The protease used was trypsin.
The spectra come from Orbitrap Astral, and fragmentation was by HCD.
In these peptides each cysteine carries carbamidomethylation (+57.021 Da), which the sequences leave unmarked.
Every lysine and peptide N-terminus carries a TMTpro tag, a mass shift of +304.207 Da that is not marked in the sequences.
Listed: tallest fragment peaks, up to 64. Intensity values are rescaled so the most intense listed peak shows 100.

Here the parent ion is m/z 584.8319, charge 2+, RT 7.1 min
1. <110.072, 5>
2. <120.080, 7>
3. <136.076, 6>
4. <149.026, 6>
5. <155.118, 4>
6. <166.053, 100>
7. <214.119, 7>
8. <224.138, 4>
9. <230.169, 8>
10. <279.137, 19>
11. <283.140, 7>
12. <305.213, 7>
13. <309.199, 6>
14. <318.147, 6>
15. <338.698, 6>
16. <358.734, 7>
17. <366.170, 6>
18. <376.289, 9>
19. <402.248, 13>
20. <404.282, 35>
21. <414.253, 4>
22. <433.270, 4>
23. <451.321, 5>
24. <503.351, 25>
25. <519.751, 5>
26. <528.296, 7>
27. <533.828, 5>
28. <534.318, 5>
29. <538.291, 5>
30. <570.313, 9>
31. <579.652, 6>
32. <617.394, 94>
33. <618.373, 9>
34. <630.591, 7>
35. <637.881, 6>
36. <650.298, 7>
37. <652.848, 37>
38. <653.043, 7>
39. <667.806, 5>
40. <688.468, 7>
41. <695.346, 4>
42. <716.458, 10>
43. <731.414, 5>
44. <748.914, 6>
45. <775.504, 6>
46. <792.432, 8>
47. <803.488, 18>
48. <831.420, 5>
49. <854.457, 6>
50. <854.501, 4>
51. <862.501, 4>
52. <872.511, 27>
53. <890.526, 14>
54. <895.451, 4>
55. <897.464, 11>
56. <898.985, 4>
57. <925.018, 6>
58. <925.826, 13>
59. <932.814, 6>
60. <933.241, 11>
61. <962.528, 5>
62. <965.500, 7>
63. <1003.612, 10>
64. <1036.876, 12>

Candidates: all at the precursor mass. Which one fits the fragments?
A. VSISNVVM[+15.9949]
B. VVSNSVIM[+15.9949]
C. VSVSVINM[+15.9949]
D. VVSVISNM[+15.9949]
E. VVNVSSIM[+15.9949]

Option E. Matched fragment ions of the b and y series: 3 for A, 6 for B, 3 for C, 4 for D and 10 for E.

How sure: 0.99
Assignments: y1 at 166.05, int VN at 214.12, y2 at 279.14, cleaved tag at 305.21, y3 at 366.17, a1 at 376.29, b1 at 404.28, b2 at 503.35, b3 at 617.39, a4 at 688.47, b4 at 716.46, a5 at 775.50, b5 at 803.49, b6-18 at 872.51, b6 at 890.53, b7 at 1003.61